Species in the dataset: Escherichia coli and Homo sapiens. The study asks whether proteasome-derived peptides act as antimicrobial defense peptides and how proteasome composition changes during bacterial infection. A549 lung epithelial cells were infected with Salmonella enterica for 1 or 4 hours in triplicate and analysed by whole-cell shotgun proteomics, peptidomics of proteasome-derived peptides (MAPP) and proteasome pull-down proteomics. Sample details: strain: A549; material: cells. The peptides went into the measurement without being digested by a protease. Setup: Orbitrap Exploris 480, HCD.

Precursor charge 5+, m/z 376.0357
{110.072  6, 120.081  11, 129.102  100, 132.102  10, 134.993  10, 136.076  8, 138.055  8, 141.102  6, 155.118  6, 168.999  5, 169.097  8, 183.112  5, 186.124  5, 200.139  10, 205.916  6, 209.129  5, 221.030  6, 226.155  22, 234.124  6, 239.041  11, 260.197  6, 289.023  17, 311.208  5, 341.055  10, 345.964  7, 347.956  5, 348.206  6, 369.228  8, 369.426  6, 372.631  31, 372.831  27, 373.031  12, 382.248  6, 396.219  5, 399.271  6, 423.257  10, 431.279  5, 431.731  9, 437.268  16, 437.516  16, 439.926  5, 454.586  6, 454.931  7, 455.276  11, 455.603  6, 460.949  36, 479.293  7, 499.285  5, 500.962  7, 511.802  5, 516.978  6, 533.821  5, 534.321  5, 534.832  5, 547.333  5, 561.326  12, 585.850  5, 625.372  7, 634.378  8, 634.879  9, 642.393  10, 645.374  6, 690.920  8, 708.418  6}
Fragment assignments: 132.10 [y1 +I], 260.20 [y2 +K], 534.83 [y10 2+], 642.39 [y12 2+ +SK], 690.92 [y13 2+ +P], 460.95 [y13 3+], 516.98 [y15 3+ +PA], 200.14 [b2 +KA], 455.28 [b9 2+], 183.11 [b2-NH3], 311.21 [b3-NH3], 479.29 [b5-NH3], 372.63 [precursor-NH3 5+], 372.83 [precursor-NH3 5+ isotope], 373.03 [precursor-NH3 5+ 2nd isotope]
Proposed sequence: KAKPAPSKTQARPVGVKI (highly likely)
Modifications: none | Error: +0.2 ppm | Share of listed intensity explained: 29% | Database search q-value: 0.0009 | Organism: Homo sapiens | Neutral mass: 1875.142 Da | Order taken from the database: K1-A2, P4-A5, S7-K8, Q10-V16